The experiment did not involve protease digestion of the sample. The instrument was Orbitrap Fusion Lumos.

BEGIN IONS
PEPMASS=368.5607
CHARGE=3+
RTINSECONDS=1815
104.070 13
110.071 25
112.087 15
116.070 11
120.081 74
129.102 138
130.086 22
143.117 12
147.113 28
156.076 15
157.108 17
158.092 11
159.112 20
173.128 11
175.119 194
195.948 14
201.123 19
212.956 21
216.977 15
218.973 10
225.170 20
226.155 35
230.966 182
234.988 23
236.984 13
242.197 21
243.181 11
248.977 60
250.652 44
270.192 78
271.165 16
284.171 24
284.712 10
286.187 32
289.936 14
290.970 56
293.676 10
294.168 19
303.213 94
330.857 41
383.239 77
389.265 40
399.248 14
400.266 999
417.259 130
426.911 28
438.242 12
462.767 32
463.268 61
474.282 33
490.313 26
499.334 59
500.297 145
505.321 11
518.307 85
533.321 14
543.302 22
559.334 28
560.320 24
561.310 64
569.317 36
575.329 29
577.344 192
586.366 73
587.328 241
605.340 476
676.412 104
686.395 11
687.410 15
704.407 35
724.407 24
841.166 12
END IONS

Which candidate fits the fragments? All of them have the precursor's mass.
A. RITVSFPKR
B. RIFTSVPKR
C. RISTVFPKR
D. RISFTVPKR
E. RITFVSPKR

Select B (RIFTSVPKR).

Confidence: firm, 99%
Explained peaks:
immonium R-NH3	112.09
immonium F	120.08
y1-H2O	157.11
y1-NH3	158.09
y1	175.12
int. PK	226.16
a2	242.20
b4-H2O²⁺	250.65
b2	270.19
y2-NH3	286.19
b5-H2O²⁺	294.17
y2	303.21
y3-NH3	383.24
a3	389.27
b3-H2O	399.25
y3	400.27
b3	417.26
y8²⁺	474.28
a4	490.31
y4	499.33
b4-H2O	500.30
b4	518.31
a5	577.34
y5	586.37
b5-H2O	587.33
b5	605.34
a6	676.41
b6-H2O	686.40
y6	687.41
b6	704.41